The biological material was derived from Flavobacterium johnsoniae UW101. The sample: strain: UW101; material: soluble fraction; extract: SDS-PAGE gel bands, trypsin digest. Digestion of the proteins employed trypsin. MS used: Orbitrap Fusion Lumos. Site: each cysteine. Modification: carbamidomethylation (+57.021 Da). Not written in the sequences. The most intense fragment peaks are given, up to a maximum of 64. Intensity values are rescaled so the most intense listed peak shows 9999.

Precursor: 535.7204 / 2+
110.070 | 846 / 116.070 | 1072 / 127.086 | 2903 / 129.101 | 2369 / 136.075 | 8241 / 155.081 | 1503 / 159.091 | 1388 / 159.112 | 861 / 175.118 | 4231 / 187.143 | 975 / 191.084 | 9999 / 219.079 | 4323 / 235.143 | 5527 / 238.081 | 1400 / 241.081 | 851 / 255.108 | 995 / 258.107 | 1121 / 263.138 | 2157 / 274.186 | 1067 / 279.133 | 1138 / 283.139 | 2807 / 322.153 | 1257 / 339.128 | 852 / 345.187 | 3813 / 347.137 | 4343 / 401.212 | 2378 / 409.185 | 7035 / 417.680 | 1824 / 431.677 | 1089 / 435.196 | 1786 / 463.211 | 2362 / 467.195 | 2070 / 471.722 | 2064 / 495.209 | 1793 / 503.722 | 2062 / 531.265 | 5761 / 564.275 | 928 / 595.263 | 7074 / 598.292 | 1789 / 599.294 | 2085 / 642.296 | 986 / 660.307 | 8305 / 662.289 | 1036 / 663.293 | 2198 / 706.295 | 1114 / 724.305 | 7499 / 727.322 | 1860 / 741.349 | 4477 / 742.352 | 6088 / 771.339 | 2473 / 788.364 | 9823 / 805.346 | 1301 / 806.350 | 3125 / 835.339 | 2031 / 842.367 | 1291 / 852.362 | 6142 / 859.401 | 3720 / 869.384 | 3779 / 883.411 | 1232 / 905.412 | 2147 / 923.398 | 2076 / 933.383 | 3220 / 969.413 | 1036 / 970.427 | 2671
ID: M[Oxidation]AQEWSM[Oxidation]R (very high)
Modifications: oxidation on M1 and oxidation on M7
Elemental formula: C43H67N13O15S2
Error: -5.5 ppm
Matched intensity: 52%
Bonds covered: 7 of 7
Protein: DNA gyrase subunit A (gyrA, A5FGR8)
Measured neutral mass: 1069.426 Da
Explained peaks:
155.081	b2-CH4SO
159.091	imm W
175.118	y1
191.084	a2
219.079	b2
283.139	b3-CH4SO
322.153	y2
345.187	y3-CH4SO
347.137	b3
409.185	y3
417.680	y6-H2O²⁺
503.722	precursor-CH4SO²⁺
531.265	y4-CH4SO
595.263	y4
660.307	y5-CH4SO
706.295	y5-H2O
724.305	y5
788.364	y6-CH4SO
835.339	y6-NH3
852.362	y6
859.401	y7-CH4SO
923.398	y7